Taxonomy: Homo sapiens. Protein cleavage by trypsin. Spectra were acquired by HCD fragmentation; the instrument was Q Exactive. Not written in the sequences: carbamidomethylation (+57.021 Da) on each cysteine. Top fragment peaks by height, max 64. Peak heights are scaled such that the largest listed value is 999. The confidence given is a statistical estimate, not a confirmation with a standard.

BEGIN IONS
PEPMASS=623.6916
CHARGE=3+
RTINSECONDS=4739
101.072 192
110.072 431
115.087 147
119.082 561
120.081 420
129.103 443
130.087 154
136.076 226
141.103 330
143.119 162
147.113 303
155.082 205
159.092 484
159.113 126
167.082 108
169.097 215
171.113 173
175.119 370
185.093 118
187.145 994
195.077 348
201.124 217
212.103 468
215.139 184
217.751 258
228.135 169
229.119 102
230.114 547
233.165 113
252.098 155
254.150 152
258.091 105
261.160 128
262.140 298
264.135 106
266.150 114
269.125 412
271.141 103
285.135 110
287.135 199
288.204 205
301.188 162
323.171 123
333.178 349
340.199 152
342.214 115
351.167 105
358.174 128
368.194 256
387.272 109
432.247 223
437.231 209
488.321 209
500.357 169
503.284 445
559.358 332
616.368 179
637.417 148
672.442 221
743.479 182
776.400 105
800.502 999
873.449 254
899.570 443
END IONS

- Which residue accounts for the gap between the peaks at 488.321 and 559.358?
  The two peaks differ by 71.037; this matches alanine (A), residue mass 71.037.

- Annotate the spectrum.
  101.072 Q immonium, 175.119 y1, 212.103 b2-H2O, 228.135 GAV internal, 230.114 b2, 269.125 b3-H2O, 287.135 b3, 288.204 y2, 358.174 b4, 488.321 y4, 559.358 y5, 672.442 y6, 743.479 y7, 800.502 y8, 899.570 y9

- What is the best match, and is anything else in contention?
  TQGAVEAAK[+114.0429]VGALASLIR
Est. probability: 99%
Not ruled out: n/a